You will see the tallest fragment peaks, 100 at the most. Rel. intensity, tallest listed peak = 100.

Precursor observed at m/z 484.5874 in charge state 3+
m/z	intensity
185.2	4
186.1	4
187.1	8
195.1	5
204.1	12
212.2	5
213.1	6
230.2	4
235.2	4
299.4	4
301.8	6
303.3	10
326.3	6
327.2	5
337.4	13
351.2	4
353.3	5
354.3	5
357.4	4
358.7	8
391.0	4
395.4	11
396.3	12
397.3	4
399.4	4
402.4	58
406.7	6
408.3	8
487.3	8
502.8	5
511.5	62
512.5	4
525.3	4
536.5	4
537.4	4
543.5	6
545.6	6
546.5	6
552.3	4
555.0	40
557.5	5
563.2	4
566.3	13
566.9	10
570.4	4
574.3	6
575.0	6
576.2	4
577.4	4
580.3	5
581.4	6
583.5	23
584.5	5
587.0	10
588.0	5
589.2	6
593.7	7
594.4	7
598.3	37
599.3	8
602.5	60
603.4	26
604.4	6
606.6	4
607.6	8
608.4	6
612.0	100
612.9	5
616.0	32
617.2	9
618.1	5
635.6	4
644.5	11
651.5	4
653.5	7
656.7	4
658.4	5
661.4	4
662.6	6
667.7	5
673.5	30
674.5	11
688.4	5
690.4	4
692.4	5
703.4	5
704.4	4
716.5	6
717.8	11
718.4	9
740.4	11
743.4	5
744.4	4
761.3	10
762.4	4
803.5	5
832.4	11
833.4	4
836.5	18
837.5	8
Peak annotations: 204.1: y2 +GK, 303.3: y3 +V, 602.5: y5 +K[Carboxymethyl]I, 673.5: y6 +A, 337.4: y6^2, 836.5: y7 +Y, 511.5: y9^2 +GQ, 555.0: y10^2 +S, 583.5: y11^2 +G, 612.0: y12^2 +G, 230.2: b2 +QT, 187.1: y2-NH3, 598.3: b7-H2O, 761.3: b8-H2O, 832.4: b9-H2O, 566.3: b11-H2O^2, 644.5: b13-H2O^2, 616.0: b12-H2O^2 or b7, 599.3: b7-H2O isotope, 603.4: y5 isotope, 674.5: y6 isotope, 762.4: b8-H2O isotope, 833.4: b9-H2O isotope, 837.5: y7 isotope
First choice: QTGGSGQYAK[Carboxymethyl]IVGK - moderate, 75%; else other - very weak, 25%
Precursor neutral mass: 1450.740 Da

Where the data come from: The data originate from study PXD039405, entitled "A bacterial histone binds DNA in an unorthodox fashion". Sample conditions: organism: Bdellovibrio bacteriovorus; material: cells; extract: sucrose gradient top fraction (soluble cytosolic proteins); method: LTQ Orbitrap Velos, CID, 120 min stepped gradient. Enzymatic digestion was performed using trypsin. Fragmentation technique: CID. Fragment m/z values are accurate only to about 0.5.